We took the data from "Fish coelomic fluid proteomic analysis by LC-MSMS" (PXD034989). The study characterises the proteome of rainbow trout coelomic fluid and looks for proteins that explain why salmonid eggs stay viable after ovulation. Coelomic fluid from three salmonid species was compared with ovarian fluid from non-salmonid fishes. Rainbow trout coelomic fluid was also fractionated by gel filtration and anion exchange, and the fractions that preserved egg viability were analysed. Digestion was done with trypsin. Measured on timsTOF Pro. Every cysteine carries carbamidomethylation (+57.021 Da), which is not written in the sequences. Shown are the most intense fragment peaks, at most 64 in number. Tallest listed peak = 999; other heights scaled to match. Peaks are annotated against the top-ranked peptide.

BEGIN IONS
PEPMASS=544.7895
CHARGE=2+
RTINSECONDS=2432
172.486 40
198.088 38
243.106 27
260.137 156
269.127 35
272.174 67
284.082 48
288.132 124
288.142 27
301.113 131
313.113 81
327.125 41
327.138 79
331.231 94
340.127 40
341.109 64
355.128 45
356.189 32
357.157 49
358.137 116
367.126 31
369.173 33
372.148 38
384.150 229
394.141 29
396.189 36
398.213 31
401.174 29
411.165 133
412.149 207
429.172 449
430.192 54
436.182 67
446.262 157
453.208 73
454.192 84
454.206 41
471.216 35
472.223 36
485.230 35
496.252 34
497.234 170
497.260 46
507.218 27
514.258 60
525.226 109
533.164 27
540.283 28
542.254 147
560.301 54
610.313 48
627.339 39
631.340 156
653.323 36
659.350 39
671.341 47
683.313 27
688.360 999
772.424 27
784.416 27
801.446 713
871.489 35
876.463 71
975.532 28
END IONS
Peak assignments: y3 +AIK (331.23), y4 +D (446.26), y5 +N (560.30), y6 +A (631.34), y7 +G (688.36), y8 +I (801.45), b2 +TW (288.13), y7-NH3 (671.34), y8-NH3 (784.42), a2 (260.14), internal GAN (243.11), internal AND (301.11), internal IGAN (356.19), internal GAND (358.14), internal ANDA (372.15)
Putative peptide: TWIGANDAIK
Match confidence: confident
Modified residues: none | Chemical formula: C49H77N13O15 | Calculated mass: 1087.5662 Da | Precursor mass error: -1.6 ppm | Share of listed intensity explained: 47% | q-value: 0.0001 | Precursor neutral mass: 1087.564 Da | Residues the ladder does not order: T1-W2, A8-K10